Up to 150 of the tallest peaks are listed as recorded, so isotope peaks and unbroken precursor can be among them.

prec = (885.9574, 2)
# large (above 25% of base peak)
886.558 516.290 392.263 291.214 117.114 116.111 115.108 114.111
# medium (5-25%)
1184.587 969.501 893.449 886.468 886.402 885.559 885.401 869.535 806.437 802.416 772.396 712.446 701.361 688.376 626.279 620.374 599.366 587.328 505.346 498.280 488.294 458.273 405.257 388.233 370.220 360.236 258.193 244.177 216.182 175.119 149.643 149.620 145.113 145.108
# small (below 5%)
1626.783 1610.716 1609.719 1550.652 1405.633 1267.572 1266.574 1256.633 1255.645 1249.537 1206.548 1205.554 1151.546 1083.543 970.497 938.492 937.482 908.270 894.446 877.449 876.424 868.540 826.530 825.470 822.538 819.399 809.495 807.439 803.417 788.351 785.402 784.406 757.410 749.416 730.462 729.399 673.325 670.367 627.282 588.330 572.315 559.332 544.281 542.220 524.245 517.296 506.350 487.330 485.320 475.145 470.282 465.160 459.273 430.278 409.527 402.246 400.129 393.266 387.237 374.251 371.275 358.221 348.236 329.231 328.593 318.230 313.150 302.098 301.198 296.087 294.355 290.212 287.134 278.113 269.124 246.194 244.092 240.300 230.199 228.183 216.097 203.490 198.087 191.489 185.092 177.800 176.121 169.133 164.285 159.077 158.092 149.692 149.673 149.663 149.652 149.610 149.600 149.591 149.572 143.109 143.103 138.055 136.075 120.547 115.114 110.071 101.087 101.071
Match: [iTRAQ4plex]-VGSQATNYGEDLTK[iTRAQ4plex] [firm]
Mods: an iTRAQ 4-plex tag on the N-terminus and an iTRAQ 4-plex tag on K14; Molecular formula: C70[13C]6H123N19[15N]2O27; Calculated monoisotopic mass: 1769.9039 Da; Error: -2.1 ppm; Intensity explained: 60%; Bond coverage: 13 of 13; Species: Mus musculus; Precursor neutral mass: 1769.900 Da; Peptide ends: one end was not made by the enzyme; Residues whose order the peaks leave open: none
Peak identities:
291.214  y1
392.263  y2
505.346  y3
620.374  y4
749.416  y5
806.437  y6
969.501  y7
1083.543  y8
1184.587  y9
244.177  b1
301.198  b2
388.233  b3
516.290  b4
587.328  b5
688.376  b6
802.416  b7
1151.546  b10
1266.574  b11
374.251  y2-H2O
487.330  y3-H2O
370.220  b3-H2O
498.280  b4-H2O
670.367  b6-H2O
784.406  b7-H2O
1249.537  b11-NH3
216.182  a1
360.236  a3
488.294  a4
559.332  a5
877.449  precursor-NH3^2
198.087  int. SQ-H2O
216.097  int. SQ
269.124  int. SQA-H2O
278.113  int. NY
287.134  int. SQA
302.098  int. GED
465.160  int. YGED
101.071  imm(Q)
136.075  imm(Y)
145.108  tag ion
114.111  reporter
115.108  reporter
115.114  reporter
116.111  reporter
117.114  reporter
393.266  y2+i
506.350  y3+i
517.296  b4+i
588.330  b5+i
803.417  b7+i
807.439  y6+i
970.497  y7+i
1267.572  b11+i

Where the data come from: The sample derives from Mus musculus. Digest: trypsin. Instrument = Q Exactive.